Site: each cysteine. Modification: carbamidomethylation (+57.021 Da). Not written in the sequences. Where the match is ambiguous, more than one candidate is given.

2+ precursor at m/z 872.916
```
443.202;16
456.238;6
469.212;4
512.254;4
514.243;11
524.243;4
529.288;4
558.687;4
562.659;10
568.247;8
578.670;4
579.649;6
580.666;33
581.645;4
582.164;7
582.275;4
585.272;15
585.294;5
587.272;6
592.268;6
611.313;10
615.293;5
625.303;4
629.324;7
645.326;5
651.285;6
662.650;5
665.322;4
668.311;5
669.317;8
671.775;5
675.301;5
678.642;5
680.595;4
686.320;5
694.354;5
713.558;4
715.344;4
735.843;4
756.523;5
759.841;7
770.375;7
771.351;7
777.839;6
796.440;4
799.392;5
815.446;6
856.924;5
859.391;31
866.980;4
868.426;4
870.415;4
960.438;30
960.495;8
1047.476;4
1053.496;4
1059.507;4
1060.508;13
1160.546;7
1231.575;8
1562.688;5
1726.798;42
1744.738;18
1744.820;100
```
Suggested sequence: WAANAATVTPSADAADGR
Match confidence: highly likely, 90%
Modifications: none
Calculated monoisotopic mass: 1743.8176 Da
Cleavages seen: 7 of 17
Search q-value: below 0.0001
Protein: N-succinylarginine dihydrolase 2 (astB2, Q9A7W1)
Protein positions: 108-125
Protein's organism: Caulobacter vibrioides
Measured neutral mass: 1743.817 Da
Peptide ends: one end was not made by the enzyme
Order taken from the database: W1-N4, P10-S11, A12-R18
Peak identities: 443.202 = b4; 514.243 = b5; 568.247 = b6-17; 585.272 = b6; 668.311 = b7-18; 675.301 = y7; 686.320 = b7; 735.843 = y16-17^2; 771.351 = y17-17^2; 859.391 = y9; 868.426 = b9-18; 960.438 = y10; 1053.496 = b11-17; 1059.507 = y11; 1160.546 = y12; 1231.575 = y13; 1744.820 = precursor

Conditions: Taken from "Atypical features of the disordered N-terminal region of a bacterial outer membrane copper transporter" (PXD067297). In terms of species, the sample is from Caulobacter vibrioides NA1000. Experimental condition: strain: NA1000; medium: PYE. Digestion: trypsin. MS instrument: timsTOF Pro.